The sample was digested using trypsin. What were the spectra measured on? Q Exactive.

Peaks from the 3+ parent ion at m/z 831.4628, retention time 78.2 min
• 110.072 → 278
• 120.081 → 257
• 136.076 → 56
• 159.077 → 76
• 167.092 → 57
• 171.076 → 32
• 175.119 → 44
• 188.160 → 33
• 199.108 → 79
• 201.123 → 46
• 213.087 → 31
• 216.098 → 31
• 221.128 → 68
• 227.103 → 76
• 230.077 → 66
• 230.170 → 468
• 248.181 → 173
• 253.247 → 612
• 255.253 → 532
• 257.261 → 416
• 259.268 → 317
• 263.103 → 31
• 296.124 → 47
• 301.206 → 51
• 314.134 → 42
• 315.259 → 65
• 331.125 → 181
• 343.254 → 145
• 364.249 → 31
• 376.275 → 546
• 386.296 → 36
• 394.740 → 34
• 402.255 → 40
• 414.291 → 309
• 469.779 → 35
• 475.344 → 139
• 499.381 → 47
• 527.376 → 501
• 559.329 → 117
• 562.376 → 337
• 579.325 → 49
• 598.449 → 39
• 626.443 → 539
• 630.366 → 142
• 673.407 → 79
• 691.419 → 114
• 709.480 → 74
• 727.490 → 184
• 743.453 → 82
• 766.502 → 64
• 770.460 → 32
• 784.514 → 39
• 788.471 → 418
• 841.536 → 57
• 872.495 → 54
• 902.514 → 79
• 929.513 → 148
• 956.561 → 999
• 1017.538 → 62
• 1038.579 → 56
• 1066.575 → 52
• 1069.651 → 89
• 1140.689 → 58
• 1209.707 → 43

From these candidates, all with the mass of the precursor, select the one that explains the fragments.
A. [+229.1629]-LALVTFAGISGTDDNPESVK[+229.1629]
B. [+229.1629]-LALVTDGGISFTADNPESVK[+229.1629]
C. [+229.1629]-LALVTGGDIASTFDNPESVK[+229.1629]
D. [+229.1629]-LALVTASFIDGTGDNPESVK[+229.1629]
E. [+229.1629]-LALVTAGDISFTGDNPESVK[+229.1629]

(C)
How many b and y ions does each candidate match? 13 for A, 15 for B, 18 for C, 13 for D and 13 for E.

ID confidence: confident, 99%
Annotation: 956.561 is b8, 376.275 is y1, 626.443 is b4, 527.376 is b3, 230.170 is tag ion, 788.471 is y5, 562.376 is y3, 414.291 is b2, 120.081 is immonium F, 727.490 is b5, 331.125 is int. TGGD, 343.254 is b1, 475.344 is y2, 691.419 is y4, 1069.651 is b9, 199.108 is int. PE-CO, 673.407 is y4-H2O, 902.514 is y6, 227.103 is int. PE, 159.077 is int. TG, 709.480 is b5-H2O, 230.077 is int. DN, 315.259 is a1, 766.502 is b6-H2O, 1017.538 is y7, 1140.689 is b10, 841.536 is b7, 296.124 is int. PES-H2O, 499.381 is a3, 201.123 is int. VT, 1209.707 is b11-H2O, 314.134 is int. PES, 784.514 is b6, 598.449 is a4, 386.296 is a2, 394.740 is y5^2, 770.460 is y5-H2O, 263.103 is int. FD, 216.098 is int. TGG